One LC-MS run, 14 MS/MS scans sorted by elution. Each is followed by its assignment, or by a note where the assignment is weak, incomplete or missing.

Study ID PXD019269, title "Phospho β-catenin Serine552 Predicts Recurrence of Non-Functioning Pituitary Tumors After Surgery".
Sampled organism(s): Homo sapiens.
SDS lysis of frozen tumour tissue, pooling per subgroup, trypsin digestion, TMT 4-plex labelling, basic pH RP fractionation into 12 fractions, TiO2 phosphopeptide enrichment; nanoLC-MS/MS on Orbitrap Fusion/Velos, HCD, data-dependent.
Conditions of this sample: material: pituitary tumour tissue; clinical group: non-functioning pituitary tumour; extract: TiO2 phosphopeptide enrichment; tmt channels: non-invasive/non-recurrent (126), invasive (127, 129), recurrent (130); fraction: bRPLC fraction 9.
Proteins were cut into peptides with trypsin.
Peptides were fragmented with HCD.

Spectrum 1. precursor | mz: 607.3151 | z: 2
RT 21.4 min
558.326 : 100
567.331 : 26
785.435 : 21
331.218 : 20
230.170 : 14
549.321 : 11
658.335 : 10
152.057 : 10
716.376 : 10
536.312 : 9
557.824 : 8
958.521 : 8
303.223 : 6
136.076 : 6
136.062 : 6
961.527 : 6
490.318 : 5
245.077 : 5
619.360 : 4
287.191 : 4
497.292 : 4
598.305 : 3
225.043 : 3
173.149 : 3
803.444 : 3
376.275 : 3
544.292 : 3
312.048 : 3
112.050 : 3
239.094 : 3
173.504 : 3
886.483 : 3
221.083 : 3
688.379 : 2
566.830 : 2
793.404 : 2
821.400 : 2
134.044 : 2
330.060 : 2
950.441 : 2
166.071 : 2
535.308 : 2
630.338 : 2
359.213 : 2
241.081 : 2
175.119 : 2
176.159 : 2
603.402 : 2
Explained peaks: 376.275 y1 +K(+229.16), 490.318 y3 +GG, 619.360 y4 +E, 331.218 b1 +(+229.16)-T, 688.379 y5-98, 785.435 y6-98, 497.292 b3-98, 303.223 a1, 558.326 precursor-98(2+), 598.305 precursor-18(2+), 230.170 tag ion
Interpretation: (+229.16)-TPS(+79.97)EGGK(+229.16)
Assignment confidence: likely
Competing matches: n/a
Observed mass: 1212.616 Da

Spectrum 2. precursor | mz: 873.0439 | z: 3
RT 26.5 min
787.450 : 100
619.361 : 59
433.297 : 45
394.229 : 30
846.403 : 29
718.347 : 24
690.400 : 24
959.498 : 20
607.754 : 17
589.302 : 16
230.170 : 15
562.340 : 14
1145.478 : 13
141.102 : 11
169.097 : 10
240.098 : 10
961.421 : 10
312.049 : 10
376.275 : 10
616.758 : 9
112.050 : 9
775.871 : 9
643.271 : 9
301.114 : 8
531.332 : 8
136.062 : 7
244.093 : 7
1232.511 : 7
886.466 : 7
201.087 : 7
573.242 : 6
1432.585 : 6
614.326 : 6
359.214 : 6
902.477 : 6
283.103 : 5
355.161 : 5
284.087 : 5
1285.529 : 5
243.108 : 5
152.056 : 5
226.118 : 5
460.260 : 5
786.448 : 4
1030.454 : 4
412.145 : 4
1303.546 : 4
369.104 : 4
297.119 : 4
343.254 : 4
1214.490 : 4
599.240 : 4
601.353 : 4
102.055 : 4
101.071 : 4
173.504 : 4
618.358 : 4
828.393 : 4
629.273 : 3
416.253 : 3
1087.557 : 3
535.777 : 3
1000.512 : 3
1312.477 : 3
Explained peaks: 376.275 y1 +K(+229.16), 433.297 y2 +G, 562.340 y3 +E, 619.361 y4 +G, 690.400 y5 +A, 787.450 y6 +P, 394.229 y6(2+), 902.477 y7 +D, 959.498 y8 +G, 1087.557 y9 +Q, 359.214 b1 +(+229.16)-E, 460.260 b2 +T, 589.302 b3 +E, 718.347 b4 +E, 846.403 b5 +Q, 961.421 b6 +D, 601.353 y4-18, 828.393 b5-18, 1030.454 b7-98, 1145.478 b8-98, 1232.511 b9-98, 1312.477 b9-18, 1303.546 b10-98, 1432.585 b11-98, 141.102 PA-28 internal, 169.097 PA internal, 201.087 AE internal, 226.118 PAG internal, 244.093 QD internal, 301.114 QGD internal, 355.161 PAGE internal, 101.071 Q immonium, 102.055 E immonium, 230.170 tag ion
Interpretation: (+229.16)-ETEEQDS(+79.97)DSAEQGDPAGEGK(+229.16)
Assignment confidence: near certain
Competing matches: n/a
Theoretical neutral mass: 2616.1118 Da
Precursor error: -0.7 ppm
Explained intensity: 74%
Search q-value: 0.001
Observed mass: 2616.110 Da

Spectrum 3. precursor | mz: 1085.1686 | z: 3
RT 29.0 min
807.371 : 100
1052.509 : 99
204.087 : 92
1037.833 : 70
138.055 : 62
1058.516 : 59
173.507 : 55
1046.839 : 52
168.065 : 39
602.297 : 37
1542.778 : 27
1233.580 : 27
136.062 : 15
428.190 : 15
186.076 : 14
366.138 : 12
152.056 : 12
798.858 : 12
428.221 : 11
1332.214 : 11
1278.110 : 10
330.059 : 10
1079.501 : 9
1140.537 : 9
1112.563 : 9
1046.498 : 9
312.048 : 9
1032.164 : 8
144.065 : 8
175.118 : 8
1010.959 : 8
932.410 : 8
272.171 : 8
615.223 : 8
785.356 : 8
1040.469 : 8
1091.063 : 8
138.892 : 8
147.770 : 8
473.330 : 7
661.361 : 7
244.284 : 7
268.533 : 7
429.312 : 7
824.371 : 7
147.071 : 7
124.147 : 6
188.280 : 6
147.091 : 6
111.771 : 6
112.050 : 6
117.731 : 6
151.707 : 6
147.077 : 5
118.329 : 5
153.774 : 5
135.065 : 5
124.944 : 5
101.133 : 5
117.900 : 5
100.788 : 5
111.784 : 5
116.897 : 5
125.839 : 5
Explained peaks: 175.118 y1 +R, 661.361 y6, 1233.580 y11, 1542.778 y14 +PLV, 602.297 b3 +(+229.16)-EQD, 932.410 b6 +NSE, 1010.959 b16(2+), 1112.563 y21-98(2+), 785.356 b5-18, 807.371 b13-98(2+), 1052.509 precursor-98(3+)
Interpretation: (+229.16)-EQDNSES(+79.97)PNGRTSPLVSQNNEQGSTLR
Assignment confidence: toss-up
Competing matches: (+229.16)-EQDNSESPNGRTS(+79.97)PLVSQNNEQGSTLR (long shot)
Same sequence; the site is what is uncertain.
Observed mass: 3252.484 Da

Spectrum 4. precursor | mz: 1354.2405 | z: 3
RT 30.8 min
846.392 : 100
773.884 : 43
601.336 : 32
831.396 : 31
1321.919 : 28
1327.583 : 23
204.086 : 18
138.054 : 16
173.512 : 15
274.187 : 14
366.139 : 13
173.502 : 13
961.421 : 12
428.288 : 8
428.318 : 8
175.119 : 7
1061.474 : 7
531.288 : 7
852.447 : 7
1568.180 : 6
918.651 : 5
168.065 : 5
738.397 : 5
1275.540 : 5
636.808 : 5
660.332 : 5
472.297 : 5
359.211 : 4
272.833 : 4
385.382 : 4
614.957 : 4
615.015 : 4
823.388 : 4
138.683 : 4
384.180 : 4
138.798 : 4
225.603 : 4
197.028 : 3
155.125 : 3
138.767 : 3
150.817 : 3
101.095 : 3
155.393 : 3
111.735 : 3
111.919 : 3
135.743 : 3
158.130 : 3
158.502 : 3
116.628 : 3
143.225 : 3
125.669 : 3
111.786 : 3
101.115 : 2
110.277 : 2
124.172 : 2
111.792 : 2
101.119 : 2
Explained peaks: 175.119 y1 +R, 274.187 y2 +V, 531.288 y4 +QE, 660.332 y5 +E, 846.392 y7 +GE, 961.421 y8 +D, 773.884 y11(2+) +K(+229.16)NN, 831.396 y12(2+) +D, 359.211 b1 +(+229.16)-E, 472.297 b2 +L, 601.336 b3 +E, 738.397 b4 +H, 852.447 b5 +N
Interpretation: (+229.16)-ELEHNAEET(+79.97)YGENDENTDDK(+229.16)NNDGEEQEVR
Assignment confidence: toss-up
Competing matches: (+229.16)-ELEHNAEETY(+79.97)GENDENTDDK(+229.16)NNDGEEQEVR (long shot); (+229.16)-ELEHNAEETYGENDENT(+79.97)DDK(+229.16)NNDGEEQEVR (long shot)
Same sequence; the site is what is uncertain.
Observed mass: 4059.700 Da

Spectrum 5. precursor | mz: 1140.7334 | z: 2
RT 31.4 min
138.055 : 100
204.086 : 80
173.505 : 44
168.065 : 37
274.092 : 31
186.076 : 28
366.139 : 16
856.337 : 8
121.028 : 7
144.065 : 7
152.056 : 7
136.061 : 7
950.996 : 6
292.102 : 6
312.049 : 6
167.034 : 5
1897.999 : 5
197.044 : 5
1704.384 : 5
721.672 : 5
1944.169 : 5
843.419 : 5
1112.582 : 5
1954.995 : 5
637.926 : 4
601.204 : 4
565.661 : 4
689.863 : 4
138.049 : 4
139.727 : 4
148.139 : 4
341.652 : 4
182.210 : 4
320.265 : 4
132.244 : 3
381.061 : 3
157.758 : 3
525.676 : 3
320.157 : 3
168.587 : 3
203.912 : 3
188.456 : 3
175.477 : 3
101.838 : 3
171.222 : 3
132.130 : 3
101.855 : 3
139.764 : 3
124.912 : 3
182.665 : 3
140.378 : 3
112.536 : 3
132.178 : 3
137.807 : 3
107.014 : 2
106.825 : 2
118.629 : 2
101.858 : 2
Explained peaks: -
Interpretation: not identified
Observed mass: 2279.452 Da

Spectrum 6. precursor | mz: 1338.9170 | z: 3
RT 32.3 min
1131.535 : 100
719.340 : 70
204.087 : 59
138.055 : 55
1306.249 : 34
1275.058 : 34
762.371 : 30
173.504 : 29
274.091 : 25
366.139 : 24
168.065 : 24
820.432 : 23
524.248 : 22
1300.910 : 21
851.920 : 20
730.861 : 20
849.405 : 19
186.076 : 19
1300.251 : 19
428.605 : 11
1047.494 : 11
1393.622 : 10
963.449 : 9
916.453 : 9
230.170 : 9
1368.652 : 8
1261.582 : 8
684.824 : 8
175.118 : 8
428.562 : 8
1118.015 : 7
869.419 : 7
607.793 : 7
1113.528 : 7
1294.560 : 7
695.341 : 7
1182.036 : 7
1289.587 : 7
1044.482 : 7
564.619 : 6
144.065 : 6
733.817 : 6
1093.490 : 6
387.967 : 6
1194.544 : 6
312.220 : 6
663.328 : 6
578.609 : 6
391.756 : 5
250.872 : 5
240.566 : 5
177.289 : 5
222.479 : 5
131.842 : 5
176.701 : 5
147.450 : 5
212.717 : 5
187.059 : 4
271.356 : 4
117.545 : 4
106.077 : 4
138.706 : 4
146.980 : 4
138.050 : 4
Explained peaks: 175.118 y1 +R, 762.371 y7, 849.405 y8 +S, 963.449 y9 +N, 1131.535 y11 +PA, 733.817 y14(2+) +PGT(+79.97), 719.340 b5, 1047.494 b8 +GRD, 524.248 b8(2+), 695.341 b11(2+) +QTI, 730.861 b12(2+) +A, 851.920 b14(2+) +LE, 916.453 b15(2+) +E, 1182.036 b19(2+), 1275.058 b21(2+) +GE, 1113.528 y11-18, 607.793 y12-98(2+), 1368.652 y14-98, 684.824 y14-98(2+), 1044.482 b17-18(2+), 1393.622 b24-98(2+), 1306.249 precursor-98(3+), 230.170 tag ion
Interpretation: (+229.16)-GSETDGRDQTIALEEC(+57.02)NQEGEPGT(+79.97)PANSPSSTSQR
Assignment confidence: very likely
Competing matches: n/a
Theoretical neutral mass: 4013.7385 Da
Precursor error: -2.3 ppm
Explained intensity: 49%
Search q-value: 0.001
Observed mass: 4013.729 Da

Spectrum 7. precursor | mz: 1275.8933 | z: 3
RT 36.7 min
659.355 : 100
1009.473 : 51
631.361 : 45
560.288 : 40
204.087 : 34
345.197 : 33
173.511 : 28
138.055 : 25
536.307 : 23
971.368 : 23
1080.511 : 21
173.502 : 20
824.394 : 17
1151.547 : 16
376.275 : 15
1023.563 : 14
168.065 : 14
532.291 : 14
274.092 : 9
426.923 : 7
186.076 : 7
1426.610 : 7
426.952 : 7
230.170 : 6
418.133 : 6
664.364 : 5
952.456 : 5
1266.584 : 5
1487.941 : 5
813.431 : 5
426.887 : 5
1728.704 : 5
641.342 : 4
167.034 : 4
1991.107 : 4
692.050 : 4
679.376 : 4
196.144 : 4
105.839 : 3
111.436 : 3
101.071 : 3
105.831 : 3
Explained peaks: 376.275 y1 +K(+229.16), 536.307 y2 +C(+57.02), 664.364 y3 +Q, 824.394 y4 +C(+57.02), 952.456 y5 +Q, 1009.473 y6 +G, 1080.511 y7 +A, 1151.547 y8 +A, 1266.584 y9 +D, 1426.610 y10 +C(+57.02), 345.197 b1 +(+229.16)-D, 560.288 b3 +SQ, 659.355 b4 +V, 813.431 b6 +PG, 1023.563 b8 +PI, 641.342 b4-18, 532.291 a3, 631.361 a4, 101.071 Q immonium, 230.170 tag ion
Interpretation: (+229.16)-DSQVPGPIGC(+57.02)NC(+57.02)DPQGSVSSQC(+57.02)DAAGQC(+57.02)QC(+57.02)K(+229.16)
Assignment confidence: near certain
Competing matches: n/a
Theoretical neutral mass: 3824.6687 Da
Precursor error: -2.8 ppm
Explained intensity: 66%
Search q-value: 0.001
Observed mass: 3824.658 Da

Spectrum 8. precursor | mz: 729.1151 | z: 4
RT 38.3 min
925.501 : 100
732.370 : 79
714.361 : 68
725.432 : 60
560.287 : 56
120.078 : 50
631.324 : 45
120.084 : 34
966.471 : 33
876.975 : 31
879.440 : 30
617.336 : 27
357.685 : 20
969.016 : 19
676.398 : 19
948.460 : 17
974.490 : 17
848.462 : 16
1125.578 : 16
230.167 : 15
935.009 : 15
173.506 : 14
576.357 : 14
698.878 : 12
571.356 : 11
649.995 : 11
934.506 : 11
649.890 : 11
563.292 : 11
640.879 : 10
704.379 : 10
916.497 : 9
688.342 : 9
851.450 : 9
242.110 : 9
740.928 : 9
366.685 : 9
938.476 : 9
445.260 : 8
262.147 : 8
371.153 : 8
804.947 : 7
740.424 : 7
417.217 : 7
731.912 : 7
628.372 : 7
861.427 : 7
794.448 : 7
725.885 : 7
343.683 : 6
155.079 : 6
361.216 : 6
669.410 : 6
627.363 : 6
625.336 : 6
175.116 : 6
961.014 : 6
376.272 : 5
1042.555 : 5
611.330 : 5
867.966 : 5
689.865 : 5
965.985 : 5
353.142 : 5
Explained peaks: 175.116 y1 +R, 262.147 y2 +S, 361.216 y3 +V, 571.356 y5 +PI, 628.372 y6 +G, 725.432 y7 +P, 689.865 y10(2+) +EK(+229.16)S(+79.97), 974.490 y16(2+), 649.995 y16(3+), 445.260 b2 +(+229.16)-SQ, 560.287 b3 +D, 631.324 b4 +A, 732.370 b5 +T, 879.440 b6 +F, 966.471 b7 +S, 794.448 y8-98, 576.357 y9-98(2+), 640.879 y10-98(2+), 676.398 y11-98(2+), 740.424 y12-98(2+), 804.947 y13-98(2+), 848.462 y14-98(2+), 876.975 y15-98(2+), 925.501 y16-98(2+), 965.985 y16-17(2+), 969.016 y17-98(2+), 1042.555 y18-98(2+), 714.361 b5-18, 861.427 b6-18, 948.460 b7-18, 704.379 a5, 851.450 a6, 938.476 a7, 371.153 PGSE internal, 120.078 F immonium, 740.928 y12-98(2+) 13C
Interpretation: (+229.16)-SQDATFSPGSEQAEK(+229.16)S(+79.97)PGPIVSR
Assignment confidence: near certain
Competing matches: n/a
Theoretical neutral mass: 2912.4323 Da
Precursor error: -0.3 ppm
Explained intensity: 73%
Observed mass: 2912.431 Da

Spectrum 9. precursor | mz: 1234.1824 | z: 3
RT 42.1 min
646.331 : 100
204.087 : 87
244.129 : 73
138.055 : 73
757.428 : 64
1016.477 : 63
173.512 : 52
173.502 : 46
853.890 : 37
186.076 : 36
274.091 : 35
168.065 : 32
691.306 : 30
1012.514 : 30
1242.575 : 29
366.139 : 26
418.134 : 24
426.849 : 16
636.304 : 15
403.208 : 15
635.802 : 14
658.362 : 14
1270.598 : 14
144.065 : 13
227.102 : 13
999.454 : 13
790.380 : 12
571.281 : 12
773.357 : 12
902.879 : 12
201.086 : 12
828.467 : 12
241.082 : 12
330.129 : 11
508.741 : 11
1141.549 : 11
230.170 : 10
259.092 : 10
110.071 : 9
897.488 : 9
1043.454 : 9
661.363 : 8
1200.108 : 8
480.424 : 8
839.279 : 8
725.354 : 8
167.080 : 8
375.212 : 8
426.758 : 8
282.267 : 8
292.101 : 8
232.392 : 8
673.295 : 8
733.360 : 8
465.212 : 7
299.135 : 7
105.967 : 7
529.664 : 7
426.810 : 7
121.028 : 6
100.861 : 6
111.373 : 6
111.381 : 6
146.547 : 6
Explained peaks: 244.129 y2 +PQ, 646.331 y6, 733.360 y7 +S, 790.380 y8 +G, 1016.477 y10 +PE, 508.741 y10(2+), 1242.575 y12 +PE, 902.879 y18(2+), 658.362 b4, 757.428 b5 +V, 828.467 b6 +A, 227.102 y2-17, 773.357 y8-17, 999.454 y10-17, 853.890 y18-98(2+), 897.488 b7-98, 1012.514 b8-98, 1141.549 b9-98, 1270.598 b10-98, 201.086 EA internal, 241.082 EE-18 internal, 259.092 EE internal, 299.135 PGSG internal, 330.129 EEA internal, 403.208 PPAH internal, 110.071 H immonium, 230.170 tag ion
Interpretation: (+229.16)-LEEGVAS(+79.97)DEEAEEAQPGSGPS(+79.97)PEPEGSPPAHPQ
Assignment confidence: likely
Competing matches: (+229.16)-LEEGVAS(+79.97)DEEAEEAQPGS(+79.97)GPSPEPEGSPPAHPQ (long shot)
Same sequence; the site is what is uncertain.
Observed mass: 3699.525 Da

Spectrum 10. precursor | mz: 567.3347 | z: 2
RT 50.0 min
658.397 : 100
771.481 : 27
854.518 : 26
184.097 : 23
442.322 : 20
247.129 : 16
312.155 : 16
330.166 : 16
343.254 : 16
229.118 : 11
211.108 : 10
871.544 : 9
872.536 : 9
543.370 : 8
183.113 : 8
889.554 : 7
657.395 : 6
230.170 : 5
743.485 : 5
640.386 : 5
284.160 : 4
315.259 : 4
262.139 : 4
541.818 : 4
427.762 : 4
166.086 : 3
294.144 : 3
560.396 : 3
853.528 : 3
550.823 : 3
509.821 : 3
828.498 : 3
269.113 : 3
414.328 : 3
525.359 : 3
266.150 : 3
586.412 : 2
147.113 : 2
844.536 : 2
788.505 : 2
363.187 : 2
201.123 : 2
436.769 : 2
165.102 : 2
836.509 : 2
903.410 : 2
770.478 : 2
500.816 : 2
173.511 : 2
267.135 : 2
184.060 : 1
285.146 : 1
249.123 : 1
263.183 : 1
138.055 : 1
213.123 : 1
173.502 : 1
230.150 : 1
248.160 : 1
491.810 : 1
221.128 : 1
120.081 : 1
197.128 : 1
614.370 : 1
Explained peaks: 363.187 y4, 442.322 b2 +(+229.16)-VI, 543.370 b3 +T, 658.397 b4 +D, 771.481 b5 +L, 525.359 b3-18, 640.386 b4-18, 414.328 a2, 743.485 a5, 312.155 ITD-18 internal, 330.166 ITD internal, 230.170 tag ion
Interpretation: (+229.16)-VITDLSSGI
Assignment confidence: long shot
Competing matches: n/a
Observed mass: 1132.655 Da

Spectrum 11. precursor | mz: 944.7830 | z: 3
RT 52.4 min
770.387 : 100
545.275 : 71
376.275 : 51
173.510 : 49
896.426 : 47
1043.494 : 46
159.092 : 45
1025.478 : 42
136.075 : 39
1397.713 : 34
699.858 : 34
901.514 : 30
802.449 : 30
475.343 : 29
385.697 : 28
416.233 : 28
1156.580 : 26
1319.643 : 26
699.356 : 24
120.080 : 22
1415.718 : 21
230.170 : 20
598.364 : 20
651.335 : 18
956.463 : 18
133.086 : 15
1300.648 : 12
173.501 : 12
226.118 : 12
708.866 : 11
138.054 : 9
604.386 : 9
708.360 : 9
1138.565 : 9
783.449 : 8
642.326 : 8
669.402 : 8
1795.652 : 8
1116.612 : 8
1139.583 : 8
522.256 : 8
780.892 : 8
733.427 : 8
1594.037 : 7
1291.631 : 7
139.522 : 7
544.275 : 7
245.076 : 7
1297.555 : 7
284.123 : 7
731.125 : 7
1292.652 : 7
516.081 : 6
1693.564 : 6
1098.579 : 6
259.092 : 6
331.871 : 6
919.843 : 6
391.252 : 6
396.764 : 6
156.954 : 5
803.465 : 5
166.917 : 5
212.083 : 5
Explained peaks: 376.275 y1 +K(+229.16), 475.343 y2 +V, 604.386 y3 +E, 733.427 y4 +E, 416.233 b2 +(+229.16)-AD, 545.275 b3 +E, 642.326 b4 +P, 770.387 b5 +Q, 956.463 b6 +W, 1043.494 b7 +S, 1156.580 b8 +L, 1319.643 b9 +Y, 802.449 y5-98, 901.514 y6-98, 1116.612 y8-98, 1415.718 y11-98, 708.360 y11-98(2+), 1025.478 b7-18, 1138.565 b8-18, 226.118 PQ internal, 245.076 DE internal, 259.092 EE internal, 136.075 Y immonium, 159.092 W immonium, 230.170 tag ion, 708.866 y11-98(2+) 13C
Interpretation: (+229.16)-ADEPQWSLYPSDSQVS(+79.97)EEVK(+229.16)
Assignment confidence: near certain
Competing matches: n/a
Theoretical neutral mass: 2831.3308 Da
Precursor error: -1.3 ppm
Explained intensity: 59%
Observed mass: 2831.327 Da

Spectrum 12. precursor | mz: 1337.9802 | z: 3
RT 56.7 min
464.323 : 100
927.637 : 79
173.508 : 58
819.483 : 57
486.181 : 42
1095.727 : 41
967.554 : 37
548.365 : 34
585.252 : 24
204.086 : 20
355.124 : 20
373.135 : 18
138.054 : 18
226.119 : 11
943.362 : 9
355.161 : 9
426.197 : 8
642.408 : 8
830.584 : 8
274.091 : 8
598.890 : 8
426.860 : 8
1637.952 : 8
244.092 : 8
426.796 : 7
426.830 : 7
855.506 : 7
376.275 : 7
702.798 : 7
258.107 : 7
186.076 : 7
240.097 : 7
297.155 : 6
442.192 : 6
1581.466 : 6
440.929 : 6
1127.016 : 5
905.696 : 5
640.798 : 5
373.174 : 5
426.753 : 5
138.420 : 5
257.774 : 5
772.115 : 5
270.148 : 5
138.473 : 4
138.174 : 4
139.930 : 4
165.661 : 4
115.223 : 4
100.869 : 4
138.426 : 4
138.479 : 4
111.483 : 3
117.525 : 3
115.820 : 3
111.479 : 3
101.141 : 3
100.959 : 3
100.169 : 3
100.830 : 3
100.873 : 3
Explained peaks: 376.275 y1 +K(+229.16), 830.584 y3 +PK(+229.16), 927.637 y4 +P, 464.323 y4(2+), 1095.727 y6 +PA, 548.365 y6(2+), 598.890 y7(2+) +T, 642.408 y8(2+) +S, 1637.952 y11 +PQE, 819.483 y11(2+), 967.554 y14(2+) +PQA, 486.181 b4, 585.252 b5 +V, 943.362 b8 +END, 226.119 PQ internal, 240.097 EQ-18 internal, 244.092 QD internal, 258.107 EQ internal, 297.155 PQA internal, 355.124 EQD-18 internal, 355.161 EPQ internal, 373.135 EQD internal, 426.197 EPQA internal, 442.192 PQES internal
Interpretation: (+42.01)-AEQDVENDLLDYDEEEEPQAPQESTPAPPK(+229.16)K(+229.16)
Assignment confidence: very likely
Competing matches: n/a
Theoretical neutral mass: 4010.9162 Da
Precursor error: +0.6 ppm
Explained intensity: 68%
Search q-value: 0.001
Observed mass: 4010.919 Da

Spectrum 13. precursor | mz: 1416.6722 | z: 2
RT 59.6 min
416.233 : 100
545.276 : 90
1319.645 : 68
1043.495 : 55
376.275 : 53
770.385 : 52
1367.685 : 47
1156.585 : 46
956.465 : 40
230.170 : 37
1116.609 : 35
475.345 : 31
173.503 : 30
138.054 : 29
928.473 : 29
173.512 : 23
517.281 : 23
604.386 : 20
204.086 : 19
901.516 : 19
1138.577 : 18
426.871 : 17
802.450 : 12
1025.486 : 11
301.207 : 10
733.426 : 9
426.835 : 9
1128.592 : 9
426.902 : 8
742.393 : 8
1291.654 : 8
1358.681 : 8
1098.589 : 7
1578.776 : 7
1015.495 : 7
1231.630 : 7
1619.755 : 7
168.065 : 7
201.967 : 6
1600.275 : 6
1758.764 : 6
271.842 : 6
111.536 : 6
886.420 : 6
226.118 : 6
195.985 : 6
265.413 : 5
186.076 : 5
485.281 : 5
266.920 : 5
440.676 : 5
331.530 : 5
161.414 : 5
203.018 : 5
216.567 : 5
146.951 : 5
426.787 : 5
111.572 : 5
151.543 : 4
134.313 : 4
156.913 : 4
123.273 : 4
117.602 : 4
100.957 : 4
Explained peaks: 376.275 y1 +K(+229.16), 475.345 y2 +V, 604.386 y3 +E, 733.426 y4 +E, 301.207 b1 +(+229.16)-A, 416.233 b2 +D, 545.276 b3 +E, 770.385 b5 +PQ, 956.465 b6 +W, 1043.495 b7 +S, 1156.585 b8 +L, 1319.645 b9 +Y, 802.450 y5-98, 901.516 y6-98, 1116.609 y8-98, 1231.630 y9-98, 1578.776 y12-98, 886.420 y13-18(2+), 1025.486 b7-18, 1138.577 b8-18, 517.281 a3, 742.393 a5, 928.473 a6, 1015.495 a7, 1128.592 a8, 1291.654 a9, 1367.685 precursor-98(2+), 226.118 PQ internal, 230.170 tag ion
Interpretation: (+229.16)-ADEPQWSLYPSDSQVS(+79.97)EEVK(+229.16)
Assignment confidence: near certain
Competing matches: n/a
Theoretical neutral mass: 2831.3308 Da
Precursor error: -0.3 ppm
Explained intensity: 75%
Observed mass: 2831.330 Da

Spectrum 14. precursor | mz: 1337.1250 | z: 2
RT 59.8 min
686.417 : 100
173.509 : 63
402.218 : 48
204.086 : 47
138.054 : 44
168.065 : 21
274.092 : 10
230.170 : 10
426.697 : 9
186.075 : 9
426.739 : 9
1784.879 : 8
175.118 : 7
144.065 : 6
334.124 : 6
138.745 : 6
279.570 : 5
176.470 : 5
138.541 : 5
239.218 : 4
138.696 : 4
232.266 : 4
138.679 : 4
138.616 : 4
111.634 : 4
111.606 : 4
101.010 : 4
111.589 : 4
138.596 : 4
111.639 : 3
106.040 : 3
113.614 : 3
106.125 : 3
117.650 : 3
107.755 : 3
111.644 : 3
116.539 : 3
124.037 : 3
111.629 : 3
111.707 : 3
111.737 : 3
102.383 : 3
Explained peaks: -
Interpretation: no confident match
Observed mass: 2672.235 Da